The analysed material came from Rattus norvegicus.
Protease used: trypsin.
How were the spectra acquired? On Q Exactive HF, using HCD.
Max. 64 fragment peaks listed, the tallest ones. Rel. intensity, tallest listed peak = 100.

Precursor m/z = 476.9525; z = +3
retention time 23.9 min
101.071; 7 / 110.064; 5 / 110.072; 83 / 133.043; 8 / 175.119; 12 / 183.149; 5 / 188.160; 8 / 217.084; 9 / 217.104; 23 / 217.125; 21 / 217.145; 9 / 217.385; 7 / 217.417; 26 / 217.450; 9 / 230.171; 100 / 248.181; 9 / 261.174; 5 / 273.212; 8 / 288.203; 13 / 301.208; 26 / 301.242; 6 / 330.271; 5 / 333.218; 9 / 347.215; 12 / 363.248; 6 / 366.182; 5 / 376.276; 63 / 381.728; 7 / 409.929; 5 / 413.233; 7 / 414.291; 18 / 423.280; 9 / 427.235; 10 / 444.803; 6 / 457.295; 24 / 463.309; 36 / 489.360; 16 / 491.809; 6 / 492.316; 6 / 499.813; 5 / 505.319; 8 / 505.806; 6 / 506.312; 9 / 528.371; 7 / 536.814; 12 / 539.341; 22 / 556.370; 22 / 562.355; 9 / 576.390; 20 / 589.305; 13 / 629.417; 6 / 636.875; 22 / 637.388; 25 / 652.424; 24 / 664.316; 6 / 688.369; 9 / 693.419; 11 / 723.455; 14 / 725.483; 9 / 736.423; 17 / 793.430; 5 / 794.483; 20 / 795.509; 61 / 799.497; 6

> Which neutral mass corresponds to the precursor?
A neutral mass of 1427.836 Da follows from (m/z − 1.00728) × 3.

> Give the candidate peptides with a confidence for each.
[TMT6plex]-VQVHC[Carbamidomethyl]LSK[TMT6plex] - very high

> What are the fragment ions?
imm Q (101.071), imm H (110.072), imm C(cam) (133.043), tag ion (230.171), a1 (301.242), b4(2+) (347.215), y1 (376.276), b5(2+) (427.235), b2 (457.295), y2 (463.309), a3 (528.371), b3-NH3 (539.341), b3 (556.370), y3 (576.390), b4 (693.419), y4 (736.423)

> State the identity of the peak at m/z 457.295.
The m/z 457.295 peak is b2, meaning the first 2 residues (VQ), charge 1+.

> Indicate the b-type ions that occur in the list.
b2, b3, b4 and b5.

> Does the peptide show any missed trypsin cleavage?
No missed sites.